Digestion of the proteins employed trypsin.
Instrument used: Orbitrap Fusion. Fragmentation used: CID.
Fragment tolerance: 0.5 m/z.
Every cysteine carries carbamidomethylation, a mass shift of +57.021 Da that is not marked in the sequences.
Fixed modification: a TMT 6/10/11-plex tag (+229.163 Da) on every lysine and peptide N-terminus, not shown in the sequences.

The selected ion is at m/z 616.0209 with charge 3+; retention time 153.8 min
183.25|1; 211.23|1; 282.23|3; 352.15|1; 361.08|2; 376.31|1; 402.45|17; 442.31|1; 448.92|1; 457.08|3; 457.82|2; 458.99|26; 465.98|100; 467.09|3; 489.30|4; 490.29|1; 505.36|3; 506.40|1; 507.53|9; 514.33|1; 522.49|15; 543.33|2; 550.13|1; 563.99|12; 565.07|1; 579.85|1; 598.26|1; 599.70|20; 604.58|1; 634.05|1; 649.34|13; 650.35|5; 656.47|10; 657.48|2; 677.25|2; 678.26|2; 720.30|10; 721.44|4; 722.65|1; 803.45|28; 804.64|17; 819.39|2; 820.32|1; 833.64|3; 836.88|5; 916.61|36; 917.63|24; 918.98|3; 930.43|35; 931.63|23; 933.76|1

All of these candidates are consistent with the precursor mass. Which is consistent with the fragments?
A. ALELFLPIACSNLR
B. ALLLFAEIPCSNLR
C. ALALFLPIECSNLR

A

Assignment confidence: firm, 99%
Peak identities: 489.30: y4 | 649.34: y5 | 720.30: y6 | 833.64: y7 | 930.43: y8 | 465.98: y8 2+ | 522.49: y9 2+ | 656.47: b4 | 803.45: b5 | 916.61: b6 | 458.99: b6 2+ | 507.53: b7 2+ | 563.99: b8 2+ | 599.70: b9 2+ | 836.88: b13 2+ | 402.45: y3 or b5 2+ | 490.29: y4 M+1 | 650.35: y5 M+1 | 657.48: b4 M+1 | 721.44: y6 M+1 | 804.64: b5 M+1 | 917.63: b6 M+1 | 931.63: y8 M+1